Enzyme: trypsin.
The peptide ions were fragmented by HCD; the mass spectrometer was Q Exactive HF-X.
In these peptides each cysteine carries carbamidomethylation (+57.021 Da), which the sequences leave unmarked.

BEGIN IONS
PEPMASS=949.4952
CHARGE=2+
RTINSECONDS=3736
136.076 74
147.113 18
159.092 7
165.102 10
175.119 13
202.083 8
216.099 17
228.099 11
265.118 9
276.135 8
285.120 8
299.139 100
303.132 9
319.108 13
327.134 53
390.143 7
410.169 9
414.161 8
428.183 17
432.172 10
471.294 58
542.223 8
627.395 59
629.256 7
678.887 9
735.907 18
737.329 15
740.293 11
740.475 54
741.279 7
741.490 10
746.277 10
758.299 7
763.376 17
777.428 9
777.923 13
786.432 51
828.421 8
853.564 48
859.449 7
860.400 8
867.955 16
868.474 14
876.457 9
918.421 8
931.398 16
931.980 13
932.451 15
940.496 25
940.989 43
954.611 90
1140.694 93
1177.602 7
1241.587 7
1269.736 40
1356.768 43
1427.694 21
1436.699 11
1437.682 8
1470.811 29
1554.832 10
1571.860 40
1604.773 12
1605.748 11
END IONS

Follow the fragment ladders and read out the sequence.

Precursor at m/z 949.4952 and 2+, hence neutral mass 1896.976 Da.

y ions, from the C-terminus, starting at water plus a proton (19.018):
y1 147.113: +128.095 = K
y 471.294: +324.181 = a gap (residues unknown)
y 627.395: +156.101 = R
y 740.475: +113.080 = L/I
y 853.564: +113.089 = L/I
y 954.611: +101.047 = T
y 1140.694: +186.083 = W
y 1269.736: +129.042 = E
y 1356.768: +87.032 = S
y 1470.811: +114.043 = N
y 1571.860: +101.049 = T
Spacing between the final y ion and MH+: 326.12 = maybe Y + Y

b ions in order from the N-terminus, measured from a proton (1.007):
b2 327.134: +326.127 = maybe Y + Y
b3 428.183: +101.049 = T
b4 542.223: +114.040 = N
b5 629.256: +87.033 = S
b6 758.299: +129.043 = E
b 1427.694: +669.395 = a gap (residues unknown)

These steps get as far as <326.127>TNSEWTLLR<324.181>K, leaving the gaps open. Each L may be isoleucine.

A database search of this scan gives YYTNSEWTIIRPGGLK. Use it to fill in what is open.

The gap of 326.127 is YY, calculated 326.127.
The gap of 324.181 is PGGL, calculated 324.180.
The peptide's calculated mass is 1896.973 Da.

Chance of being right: 0.99
Fragment annotation:
ion	m/z
y1+	147.113
y5+	471.294
y6+	627.395
y7+	740.475
y8+	853.564
y9+	954.611
y10+	1140.694
y11+	1269.736
y12+	1356.768
y12++	678.887
y13+	1470.811
y13++	735.907
y14+	1571.860
y14++	786.432
y15++	867.955
b2+	327.134
b3+	428.183
b4+	542.223
b5+	629.256
b6+	758.299
b11+	1427.694
y14-NH3+	1554.832
y14-H2O++	777.428
y14-NH3++	777.923
y15-NH3++	859.449
b3-H2O+	410.169
b6-H2O+	740.293
b6-NH3+	741.279
a2+	299.139
precursor-H2O++	940.496
precursor-NH3++	940.989
int(NS)	202.083
int(TN)	216.099
int(YT)	265.118
int(TNS-H2O)	285.120
int(TNS)	303.132
int(TNSE)	432.172
imm. Y	136.076
imm. W	159.092